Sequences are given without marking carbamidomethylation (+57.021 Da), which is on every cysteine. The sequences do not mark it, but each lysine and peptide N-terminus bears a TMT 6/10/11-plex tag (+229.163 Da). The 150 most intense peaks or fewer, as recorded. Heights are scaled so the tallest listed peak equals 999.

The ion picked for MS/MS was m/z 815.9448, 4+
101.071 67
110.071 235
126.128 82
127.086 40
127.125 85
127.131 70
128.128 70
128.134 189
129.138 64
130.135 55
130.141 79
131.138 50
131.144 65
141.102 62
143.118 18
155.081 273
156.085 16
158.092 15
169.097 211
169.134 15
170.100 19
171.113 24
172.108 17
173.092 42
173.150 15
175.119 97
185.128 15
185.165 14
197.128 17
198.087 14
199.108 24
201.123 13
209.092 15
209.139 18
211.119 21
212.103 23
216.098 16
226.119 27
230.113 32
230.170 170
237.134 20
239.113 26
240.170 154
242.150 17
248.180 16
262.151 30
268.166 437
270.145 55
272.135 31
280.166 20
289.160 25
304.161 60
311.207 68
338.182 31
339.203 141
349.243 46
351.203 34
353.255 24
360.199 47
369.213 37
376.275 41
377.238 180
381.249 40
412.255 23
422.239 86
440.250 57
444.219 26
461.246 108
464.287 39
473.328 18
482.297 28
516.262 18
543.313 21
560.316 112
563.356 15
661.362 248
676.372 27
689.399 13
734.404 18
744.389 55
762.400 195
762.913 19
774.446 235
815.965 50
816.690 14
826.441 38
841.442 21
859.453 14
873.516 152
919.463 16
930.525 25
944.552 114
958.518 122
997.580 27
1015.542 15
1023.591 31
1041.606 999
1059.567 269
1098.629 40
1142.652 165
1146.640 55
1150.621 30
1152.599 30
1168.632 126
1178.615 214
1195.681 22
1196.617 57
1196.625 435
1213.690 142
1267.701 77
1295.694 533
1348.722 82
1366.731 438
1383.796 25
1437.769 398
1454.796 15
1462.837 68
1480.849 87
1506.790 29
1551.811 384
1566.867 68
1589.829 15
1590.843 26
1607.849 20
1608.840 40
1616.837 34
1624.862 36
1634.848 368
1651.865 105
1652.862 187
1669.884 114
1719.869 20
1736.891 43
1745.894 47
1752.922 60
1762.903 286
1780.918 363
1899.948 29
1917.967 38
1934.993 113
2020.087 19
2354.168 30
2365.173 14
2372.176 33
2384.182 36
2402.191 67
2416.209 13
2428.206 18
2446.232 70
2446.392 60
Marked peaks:
- y1, 175.119
- y2, 289.160
- y3, 360.199
- y4, 461.246
- y5, 560.316
- y6, 661.362
- y7, 774.446
- y8, 873.516
- y9, 944.552
- y10, 1041.606
- y11, 1142.652
- y12, 1213.690
- y14, 1383.796
- y15, 1480.849
- b1, 377.238
- b5, 762.400
- b6, 859.453
- b7, 958.518
- b8, 1059.567
- b9, 1196.625
- b10, 1295.694
- b11, 1366.731
- b12, 1437.769
- b13, 1551.811
- b14, 1652.862
- b15, 1780.918
- b17, 1934.993
- y1-NH3, 158.092
- y2-NH3, 272.135
- y4-NH3, 444.219
- y10-H2O, 1023.591
- y12-H2O, 1195.681
- y15-H2O, 1462.837
- b3-H2O, 543.313
- b5-H2O, 744.389
- b6-H2O, 841.442
- b9-H2O, 1178.615
- b11-H2O, 1348.722
- b14-H2O, 1634.848
- b15-H2O, 1762.903
- b17-NH3, 1917.967
- b18-H2O++, 1015.542
- a1, 349.243
- a5, 734.404
- a7, 930.525
- a9, 1168.632
- a10, 1267.701
- a14, 1624.862
- a15, 1752.922
- int(PG-CO), 127.086
- int(PA-CO), 141.102
- int(VA-CO), 143.118
- int(PG), 155.081
- int(PA), 169.097
- int(PV-CO), 169.134
- int(VA), 171.113
- int(AT), 173.092
- int(LA), 185.128
- int(PV), 197.128
- int(NT-H2O), 198.087
- int(TP), 199.108
- int(VT), 201.123
- int(HV-CO), 209.139
- int(TH-CO), 211.119
- int(TQ-H2O), 212.103
- int(NT), 216.098
- int(QP), 226.119
- int(TQ), 230.113
- int(HV), 237.134
- int(TH), 239.113
- int(VAA), 242.150
- int(PGL), 268.166
- int(ATP), 270.145
- int(VTH), 338.182
- int(PGLA), 339.203
- int(TPAV), 369.213
- int(PAVI), 381.249
- int(PGLAT), 440.250
- int(PAVIT), 482.297
- Q immonium, 101.071
- H immonium, 110.071
- intact tag, 230.170
- reporter ion, 126.128
- reporter ion, 127.125
- reporter ion, 127.131
- reporter ion, 128.128
- reporter ion, 128.134
- reporter ion, 129.138
- reporter ion, 130.135
- reporter ion, 130.141
- reporter ion, 131.138
- reporter ion, 131.144
- int(PG) isotope, 156.085
- int(PA) isotope, 170.100
Assignment: FPSNSPVTHVAANTQPGLATPAVITVTANR (secure, 99%)
PTMs: only the fixed ones
Elemental formula: C141[13C]4H235N40[15N]O44
Cleavages seen: 26 of 29
Organism: Homo sapiens
Observed mass: 3259.750 Da

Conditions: Derived from Homo sapiens. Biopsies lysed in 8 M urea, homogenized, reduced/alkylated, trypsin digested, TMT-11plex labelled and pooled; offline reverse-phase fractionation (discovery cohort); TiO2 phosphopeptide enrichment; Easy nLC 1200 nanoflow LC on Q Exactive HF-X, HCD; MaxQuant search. Recorded for this sample: material: esophageal biopsy; multiplexed: Barrett's esophagus, paired adjacent normal and non-Barrett's control biopsies. Digested with trypsin. The instrument used was Q Exactive HF-X. Processing: isotope clusters collapsed and converted to charge 1; other peaks left as measured.